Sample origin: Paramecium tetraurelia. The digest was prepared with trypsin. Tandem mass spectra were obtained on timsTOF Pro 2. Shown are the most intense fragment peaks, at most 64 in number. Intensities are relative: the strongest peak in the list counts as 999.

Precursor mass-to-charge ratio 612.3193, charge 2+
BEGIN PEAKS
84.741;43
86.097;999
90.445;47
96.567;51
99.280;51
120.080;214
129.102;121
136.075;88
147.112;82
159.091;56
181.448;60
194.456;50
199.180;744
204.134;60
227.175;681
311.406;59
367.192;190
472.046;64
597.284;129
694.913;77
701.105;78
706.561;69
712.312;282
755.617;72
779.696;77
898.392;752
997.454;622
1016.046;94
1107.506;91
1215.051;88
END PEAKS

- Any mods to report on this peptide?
  No, none to report.

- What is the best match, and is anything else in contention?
  1) ILVWDTEYGK (almost certain, 99%)

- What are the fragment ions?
  86.097 -> imm. L/I; 129.102 -> y1-H2O; 136.075 -> imm. Y; 147.112 -> y1; 159.091 -> imm. W; 199.180 -> a2; 204.134 -> y2; 227.175 -> b2; 367.192 -> y3; 597.284 -> y5; 712.312 -> y6; 898.392 -> y7; 997.454 -> y8

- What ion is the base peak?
  mz=86.097; ion=imm. L/I; description=the immonium ion of leucine or isoleucine

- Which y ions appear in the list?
  y1, y2, y3, y5, y6, y7 and y8.